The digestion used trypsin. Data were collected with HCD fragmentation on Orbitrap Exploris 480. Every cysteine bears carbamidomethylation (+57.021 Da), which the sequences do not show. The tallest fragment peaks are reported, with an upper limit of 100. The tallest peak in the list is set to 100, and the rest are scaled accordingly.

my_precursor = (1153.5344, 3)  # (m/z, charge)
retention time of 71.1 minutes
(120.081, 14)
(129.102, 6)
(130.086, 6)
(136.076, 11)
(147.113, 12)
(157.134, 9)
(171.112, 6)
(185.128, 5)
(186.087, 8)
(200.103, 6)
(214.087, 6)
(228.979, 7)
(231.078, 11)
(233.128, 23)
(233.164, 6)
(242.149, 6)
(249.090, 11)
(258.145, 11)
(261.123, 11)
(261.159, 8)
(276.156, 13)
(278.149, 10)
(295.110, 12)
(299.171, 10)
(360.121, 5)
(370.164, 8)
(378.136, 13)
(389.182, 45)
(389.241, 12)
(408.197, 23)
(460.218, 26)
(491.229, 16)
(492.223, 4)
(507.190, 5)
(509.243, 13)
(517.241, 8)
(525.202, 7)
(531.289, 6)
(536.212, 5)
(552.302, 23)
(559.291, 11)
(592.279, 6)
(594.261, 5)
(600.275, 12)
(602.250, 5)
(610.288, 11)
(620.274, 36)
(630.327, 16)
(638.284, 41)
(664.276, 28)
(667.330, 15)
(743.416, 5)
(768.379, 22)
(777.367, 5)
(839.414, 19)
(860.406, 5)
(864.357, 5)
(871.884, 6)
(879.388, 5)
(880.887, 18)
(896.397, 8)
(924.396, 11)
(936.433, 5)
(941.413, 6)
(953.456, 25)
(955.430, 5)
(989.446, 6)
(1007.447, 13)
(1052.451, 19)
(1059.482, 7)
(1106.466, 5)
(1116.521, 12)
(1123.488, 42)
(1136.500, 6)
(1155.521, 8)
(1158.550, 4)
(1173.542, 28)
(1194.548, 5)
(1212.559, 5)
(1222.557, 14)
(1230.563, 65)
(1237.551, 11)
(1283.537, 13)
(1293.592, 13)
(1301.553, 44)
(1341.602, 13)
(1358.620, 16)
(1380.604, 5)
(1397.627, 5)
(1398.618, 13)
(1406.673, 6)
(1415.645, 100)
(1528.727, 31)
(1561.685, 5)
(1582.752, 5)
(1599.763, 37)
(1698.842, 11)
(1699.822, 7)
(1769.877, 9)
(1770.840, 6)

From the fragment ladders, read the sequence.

A neutral mass of 3457.581 Da follows from the precursor at m/z 1153.5344 with charge 3+.

y ions in order from the C-terminus, measured from water plus a proton (19.018):
y1 147.113: +128.095 = K
y2 276.156: +129.043 = E
y3 389.241: +113.085 = L/I
y4 552.302: +163.061 = Y
y5 667.330: +115.028 = D
y6 768.379: +101.049 = T
y7 839.414: +71.035 = A
y8 953.456: +114.042 = N
y9 1116.521: +163.065 = Y
y10 1173.542: +57.021 = G
y11 1230.563: +57.021 = G
y12 1358.620: +128.057 = Q
y13 1415.645: +57.025 = G
y14 1528.727: +113.082 = L/I
y15 1599.763: +71.036 = A
y16 1698.842: +99.079 = V
y17 1769.877: +71.035 = A
Intact peptide (MH+) less the final y ion: 1688.71 = unidentified residues

b series (read from the N-terminus; start 1.007, a proton):
b2 261.159: +260.152 = a gap, perhaps F + L/I
b3 408.197: +147.038 = M(+15.99)
b4 509.243: +101.046 = T
b5 638.284: +129.041 = E
b ion 879.388: +241.104 = unidentified residues
b ion 1007.447: +128.059 = Q
b ion 1301.553: +294.106 = a gap, perhaps F + M(+15.99), or M + Y
b ion 1398.618: +97.065 = P
b ion 1561.685: +163.067 = Y

b 1561.685 plus y 1769.877 differs from the neutral mass plus two protons by 128.03 = Q

That gives <gap 260.152>M[Oxidation]TE<gap 241.104>Q<gap 294.106>PYQAVALGQGGYNATDYLEK; these steps do not settle the rest. Any L could be I.

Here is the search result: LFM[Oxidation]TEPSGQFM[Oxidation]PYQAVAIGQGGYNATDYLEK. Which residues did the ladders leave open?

LF accounts for the 260.152 gap (calc. 260.152).
PSG accounts for the 241.104 gap (calc. 241.106).
FM[Oxidation] accounts for the 294.106 gap (calc. 294.104).
Total: 3457.585 Da calculated, 3457.581 Da from the precursor.

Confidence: secure, 99%
Identified fragments:
| m/z | ion |
|---|---|
| 147.113 | y1 +K |
| 276.156 | y2 +E |
| 389.241 | y3 +L |
| 552.302 | y4 +Y |
| 667.330 | y5 +D |
| 768.379 | y6 +T |
| 839.414 | y7 +A |
| 953.456 | y8 +N |
| 1116.521 | y9 +Y |
| 1173.542 | y10 +G |
| 1230.563 | y11 +G |
| 1358.620 | y12 +Q |
| 1415.645 | y13 +G |
| 1528.727 | y14 +I |
| 1599.763 | y15 +A |
| 1698.842 | y16 +V |
| 1769.877 | y17 +A |
| 261.159 | b2 +LF |
| 408.197 | b3 +M[Oxidation] |
| 509.243 | b4 +T |
| 638.284 | b5 +E |
| 879.388 | b8 +PSG |
| 1007.447 | b9 +Q |
| 1301.553 | b11 +FM[Oxidation] |
| 1398.618 | b12 +P |
| 1561.685 | b13 +Y |
| 129.102 | y1-H2O |
| 130.086 | y1-NH3 |
| 258.145 | y2-H2O |
| 936.433 | y8-NH3 |
| 1155.521 | y10-H2O |
| 1212.559 | y11-H2O |
| 1341.602 | y12-NH3 |
| 1397.627 | y13-H2O |
| 1582.752 | y15-NH3 |
| 491.229 | b4-H2O |
| 620.274 | b5-H2O |
| 989.446 | b9-H2O |
| 1136.500 | b10-H2O |
| 1237.551 | b11-CH4SO |
| 1283.537 | b11-H2O |
| 1380.604 | b12-H2O |
| 233.164 | a2 |
| 610.288 | a5 |
| 157.134 | int(AI-CO) |
| 171.112 | int(AV) |
| 185.128 | int(AI) |
| 186.087 | int(GQ) |
| 200.103 | int(QA) |
| 231.078 | int(M[Oxidation]T-H2O) |
| 233.128 | int(PY-CO) |
| 242.149 | int(AVA) |
| 249.090 | int(M[Oxidation]T) |
| 261.123 | int(PY) |
| 295.110 | int(FM[Oxidation]) |
| 299.171 | int(QAV) |
| 360.121 | int(M[Oxidation]TE-H2O) |
| 378.136 | int(M[Oxidation]TE) |
| 389.182 | int(PYQ) |
| 460.218 | int(PYQA) |
| 517.241 | int(PSGQF) |
| 525.202 | int(FM[Oxidation]TE) |
| 559.291 | int(PYQAV) |
| 630.327 | int(PYQAVA) |
| 664.276 | int(PSGQFM[Oxidation]) |
| 120.081 | Imm-F |
| 136.076 | Imm-Y |